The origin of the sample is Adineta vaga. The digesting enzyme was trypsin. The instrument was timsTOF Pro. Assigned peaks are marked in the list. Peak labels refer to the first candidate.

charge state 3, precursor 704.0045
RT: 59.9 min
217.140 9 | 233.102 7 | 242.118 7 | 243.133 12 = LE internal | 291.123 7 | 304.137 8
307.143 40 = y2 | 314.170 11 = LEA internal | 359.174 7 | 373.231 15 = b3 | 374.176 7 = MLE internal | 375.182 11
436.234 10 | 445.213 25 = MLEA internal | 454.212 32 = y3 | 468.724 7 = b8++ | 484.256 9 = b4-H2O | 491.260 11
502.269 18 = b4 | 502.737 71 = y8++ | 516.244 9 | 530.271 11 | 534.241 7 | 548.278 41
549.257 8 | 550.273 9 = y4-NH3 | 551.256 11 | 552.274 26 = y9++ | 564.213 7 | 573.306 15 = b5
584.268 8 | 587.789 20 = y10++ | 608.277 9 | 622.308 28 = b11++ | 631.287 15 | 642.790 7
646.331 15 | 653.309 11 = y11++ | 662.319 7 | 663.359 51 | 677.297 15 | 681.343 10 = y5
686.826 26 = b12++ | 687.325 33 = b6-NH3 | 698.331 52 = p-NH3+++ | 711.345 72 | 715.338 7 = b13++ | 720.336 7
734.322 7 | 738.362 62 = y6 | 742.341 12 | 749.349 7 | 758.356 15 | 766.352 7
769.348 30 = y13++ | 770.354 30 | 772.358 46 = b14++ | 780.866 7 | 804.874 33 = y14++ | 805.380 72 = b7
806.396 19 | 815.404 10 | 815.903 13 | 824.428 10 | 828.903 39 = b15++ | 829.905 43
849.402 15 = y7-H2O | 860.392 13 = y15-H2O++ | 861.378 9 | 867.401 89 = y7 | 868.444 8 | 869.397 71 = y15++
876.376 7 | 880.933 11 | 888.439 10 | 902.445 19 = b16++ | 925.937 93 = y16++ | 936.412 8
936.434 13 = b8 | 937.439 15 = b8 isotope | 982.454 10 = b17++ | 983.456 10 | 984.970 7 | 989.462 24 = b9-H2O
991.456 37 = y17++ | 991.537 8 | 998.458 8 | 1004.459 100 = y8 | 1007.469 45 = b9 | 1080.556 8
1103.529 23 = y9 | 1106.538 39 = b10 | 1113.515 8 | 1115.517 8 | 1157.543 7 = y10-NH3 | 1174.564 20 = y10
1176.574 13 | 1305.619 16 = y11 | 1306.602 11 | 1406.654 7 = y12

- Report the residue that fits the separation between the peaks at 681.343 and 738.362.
  gap=57.019; residue=glycine (G); residue mass=57.021

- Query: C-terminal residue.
  Lysine, symbol K.

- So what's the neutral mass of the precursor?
  Using (m/z − 1.00728) × 3, the mass is 2108.992 Da.

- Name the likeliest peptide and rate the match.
  #1 KMLEAMTMAVHEGNIFC[+57.0215]K - 99%

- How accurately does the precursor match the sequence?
  Compared with the calculated m/z (704.0033), the error amounts to +1.8 ppm.